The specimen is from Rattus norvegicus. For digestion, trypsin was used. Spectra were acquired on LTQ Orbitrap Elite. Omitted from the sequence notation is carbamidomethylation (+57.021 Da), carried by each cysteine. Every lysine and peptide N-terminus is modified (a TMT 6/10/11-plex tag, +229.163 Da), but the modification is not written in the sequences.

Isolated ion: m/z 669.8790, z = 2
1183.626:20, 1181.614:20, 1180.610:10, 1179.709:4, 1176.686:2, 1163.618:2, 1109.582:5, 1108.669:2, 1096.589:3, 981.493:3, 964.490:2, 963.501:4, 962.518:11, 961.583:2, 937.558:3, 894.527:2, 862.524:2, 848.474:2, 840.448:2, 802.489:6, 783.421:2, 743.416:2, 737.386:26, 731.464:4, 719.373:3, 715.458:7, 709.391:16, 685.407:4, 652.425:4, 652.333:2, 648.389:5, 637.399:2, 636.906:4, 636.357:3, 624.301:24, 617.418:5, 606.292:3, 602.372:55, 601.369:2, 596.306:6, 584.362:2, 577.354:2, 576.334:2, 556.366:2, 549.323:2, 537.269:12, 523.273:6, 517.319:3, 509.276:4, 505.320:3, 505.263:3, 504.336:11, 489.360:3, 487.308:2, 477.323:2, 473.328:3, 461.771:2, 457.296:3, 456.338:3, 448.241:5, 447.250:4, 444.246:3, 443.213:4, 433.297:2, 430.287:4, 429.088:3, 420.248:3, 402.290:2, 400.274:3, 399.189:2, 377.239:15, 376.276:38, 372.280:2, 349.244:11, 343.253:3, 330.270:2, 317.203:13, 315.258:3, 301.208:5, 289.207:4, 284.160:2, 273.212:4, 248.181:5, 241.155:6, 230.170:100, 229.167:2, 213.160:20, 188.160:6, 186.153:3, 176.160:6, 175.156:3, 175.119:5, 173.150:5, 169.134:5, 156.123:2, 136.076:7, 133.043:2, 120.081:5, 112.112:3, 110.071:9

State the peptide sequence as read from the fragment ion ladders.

The precursor at m/z 669.8790 with charge 2+ has a neutral mass of 1337.743 Da.

The y-ion series, read from the C-terminus, with a start of 19.018 (water plus a proton):
y1 376.276: +357.258 = K(+229.16)
y2 505.320: +129.044 = E
y3 602.372: +97.052 = P
y4 715.458: +113.086 = L/I
y5 802.489: +87.031 = S
y6 962.518: +160.029 = C(+57.02)
Last y ion to MH+: 376.23 = F with the terminal +229.16

b ladder as read from the N-terminus, with a proton (1.007) as the base:
b1 377.239: +376.232 = F with the terminal +229.16
b2 537.269: +160.030 = C(+57.02)
b3 624.301: +87.032 = S
b4 737.386: +113.085 = L/I
Taking water and the last b ion from MH+ leaves 583.35 = a gap, left open

FCSLPEK is the matched peptide, and its calculated mass is 1337.742 Da. Note that the steps do not separate L from I.

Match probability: 99%
Peaks accounted for: 120.081 immonium F; 133.043 immonium C(cam); 230.170 whole tag; 349.244 a1+; 376.276 y1+; 377.239 b1+; 487.308 y2-H2O+; 505.320 y2+; 509.276 a2+; 537.269 b2+; 584.362 y3-H2O+; 596.306 a3+; 602.372 y3+; 606.292 b3-H2O+; 624.301 b3+; 709.391 a4+; 715.458 y4+; 719.373 b4-H2O+; 737.386 b4+; 802.489 y5+; 962.518 y6+